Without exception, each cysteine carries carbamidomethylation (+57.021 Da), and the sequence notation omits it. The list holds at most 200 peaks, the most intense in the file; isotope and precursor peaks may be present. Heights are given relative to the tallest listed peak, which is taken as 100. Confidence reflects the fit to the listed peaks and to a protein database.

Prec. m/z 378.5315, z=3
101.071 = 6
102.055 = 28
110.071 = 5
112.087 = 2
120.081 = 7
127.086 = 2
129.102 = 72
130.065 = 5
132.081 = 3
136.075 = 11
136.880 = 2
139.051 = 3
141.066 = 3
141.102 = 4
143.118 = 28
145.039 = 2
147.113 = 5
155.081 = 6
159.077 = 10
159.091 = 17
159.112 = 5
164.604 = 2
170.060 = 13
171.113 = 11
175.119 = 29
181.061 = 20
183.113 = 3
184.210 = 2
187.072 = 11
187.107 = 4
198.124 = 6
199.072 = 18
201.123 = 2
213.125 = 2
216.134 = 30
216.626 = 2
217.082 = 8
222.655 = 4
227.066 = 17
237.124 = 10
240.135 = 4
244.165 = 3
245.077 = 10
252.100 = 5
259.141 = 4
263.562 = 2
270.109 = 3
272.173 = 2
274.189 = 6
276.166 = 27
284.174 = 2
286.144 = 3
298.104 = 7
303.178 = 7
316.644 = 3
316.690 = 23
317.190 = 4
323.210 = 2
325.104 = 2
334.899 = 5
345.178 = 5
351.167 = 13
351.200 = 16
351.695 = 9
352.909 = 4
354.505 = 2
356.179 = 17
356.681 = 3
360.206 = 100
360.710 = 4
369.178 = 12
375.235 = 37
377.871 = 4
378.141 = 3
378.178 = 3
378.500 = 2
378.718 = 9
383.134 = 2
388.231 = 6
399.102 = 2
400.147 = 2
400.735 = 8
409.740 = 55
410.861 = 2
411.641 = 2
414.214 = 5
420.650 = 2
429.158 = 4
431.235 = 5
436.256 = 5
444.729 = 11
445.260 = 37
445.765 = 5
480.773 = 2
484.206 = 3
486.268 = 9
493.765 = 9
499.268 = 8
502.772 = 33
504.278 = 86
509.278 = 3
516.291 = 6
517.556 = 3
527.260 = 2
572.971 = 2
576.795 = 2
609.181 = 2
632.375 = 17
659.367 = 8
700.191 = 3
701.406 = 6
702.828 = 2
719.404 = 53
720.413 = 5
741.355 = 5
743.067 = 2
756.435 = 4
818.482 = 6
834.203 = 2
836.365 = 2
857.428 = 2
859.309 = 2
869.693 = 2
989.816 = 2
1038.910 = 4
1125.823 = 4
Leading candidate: EDAVSKEVTR - secure
PTMs: none
Monoisotopic mass: 1132.5724 Da
Precursor error: +0.2 ppm
Backbone bonds with an ion: 9 of 9
Species: Homo sapiens
Observed mass: 1132.573 Da
Residues whose order the peaks leave open: none
Marked peaks:
360.206: y6^2
504.278: y4
409.740: y7^2
719.404: y6
375.235: y3
445.260: y8^2
502.772: y9^2
216.134: int SK
175.119: y1
102.055: a1
143.118: int AV-CO
276.166: y2
316.690: y5^2
632.375: y5
227.066: b2-H2O
351.200: y6-H2O^2
187.072: int DA
171.113: int AV
159.077: int DA-CO
245.077: b2
493.765: y9-H2O^2
486.268: y4-H2O
351.695: y6-NH3^2
400.735: y7-H2O^2
217.082: a2
298.104: b3-H2O
198.124: int SK-H2O
159.112: int VS-CO
345.178: int SKE
436.256: y8-H2O^2
720.413: y6 isotope
445.765: y8^2 isotope
259.141: y2-NH3
360.710: y6^2 isotope
187.107: int VS
317.190: y5^2 isotope
183.113: int VT-H2O
484.206: b5-H2O
201.123: int VT
112.087: imm. R-NH3

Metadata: Sample from Homo sapiens. enzyme=trypsin. The experiment used HCD for fragmentation.